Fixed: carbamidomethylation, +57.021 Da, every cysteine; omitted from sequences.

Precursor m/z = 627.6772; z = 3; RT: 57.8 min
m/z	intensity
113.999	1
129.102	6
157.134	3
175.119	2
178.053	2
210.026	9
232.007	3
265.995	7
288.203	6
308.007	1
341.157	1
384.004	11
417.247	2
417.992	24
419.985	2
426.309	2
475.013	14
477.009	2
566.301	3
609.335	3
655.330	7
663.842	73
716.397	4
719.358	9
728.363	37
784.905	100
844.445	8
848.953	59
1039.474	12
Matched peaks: 157.134 = a2, 175.119 = y1, 288.203 = y2, 417.247 = y3, 426.309 = b4, 566.301 = y14³⁺, 655.330 = y11-NH3²⁺, 663.842 = y11²⁺, 716.397 = y6, 719.358 = y12-H2O²⁺, 728.363 = y12²⁺, 784.905 = y13²⁺, 848.953 = y14²⁺
Rank 1: AIKLEPNNREVAEELR (firm)
Modifications: none; Monoisotopic mass: 1880.0116 Da; Error: -1.0 ppm; Share of listed intensity explained: 74%; Cleavages seen: 8 of 15; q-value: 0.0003; Taxon: Chlamydomonas reinhardtii; Observed mass: 1880.010 Da

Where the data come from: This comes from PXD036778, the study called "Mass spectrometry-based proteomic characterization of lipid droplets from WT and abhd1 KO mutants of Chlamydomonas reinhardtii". In terms of species, the sample is from Chlamydomonas reinhardtii. Sample details: material: isolated lipid droplets; treatment: nitrogen starvation; genotype: abhd1-1 knockout. Peptides were produced with trypsin as the protease. Acquired on Q Exactive HF.